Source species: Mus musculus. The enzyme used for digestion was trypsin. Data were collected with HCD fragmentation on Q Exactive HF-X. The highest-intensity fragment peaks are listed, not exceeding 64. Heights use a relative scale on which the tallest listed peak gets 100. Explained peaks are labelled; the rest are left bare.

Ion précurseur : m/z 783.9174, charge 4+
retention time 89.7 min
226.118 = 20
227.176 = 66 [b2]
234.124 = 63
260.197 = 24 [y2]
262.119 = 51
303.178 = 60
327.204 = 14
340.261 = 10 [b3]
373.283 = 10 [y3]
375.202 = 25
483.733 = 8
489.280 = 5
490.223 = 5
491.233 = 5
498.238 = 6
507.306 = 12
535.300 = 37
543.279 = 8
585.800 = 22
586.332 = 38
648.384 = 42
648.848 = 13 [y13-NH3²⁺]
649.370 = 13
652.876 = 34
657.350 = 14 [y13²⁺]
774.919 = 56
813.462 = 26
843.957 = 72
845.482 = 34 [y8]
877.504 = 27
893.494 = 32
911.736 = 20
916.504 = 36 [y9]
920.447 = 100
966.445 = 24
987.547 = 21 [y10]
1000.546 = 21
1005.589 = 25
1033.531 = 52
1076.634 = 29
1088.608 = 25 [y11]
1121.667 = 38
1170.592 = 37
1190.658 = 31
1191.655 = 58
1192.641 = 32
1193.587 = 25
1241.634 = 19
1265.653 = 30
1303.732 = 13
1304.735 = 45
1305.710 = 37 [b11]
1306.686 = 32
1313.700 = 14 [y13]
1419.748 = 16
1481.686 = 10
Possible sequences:
1) LLIPERDPLEEIAENSPQTAANSAAELLK | high
PTMs: none; Chemical formula: C136H226N36O48; Theoretical neutral mass: 3131.6350 Da; Mass error: +1.7 ppm; Intensity explained: 19%; Bond coverage: 10 of 28; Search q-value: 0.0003; Protein match: Tensin-3 (Tns3, Q5SSZ5); Precursor neutral mass: 3131.640 Da; Residues whose order the peaks leave open: P4-E11, I12-S16, P17-Q18, N22-E26, L28-K29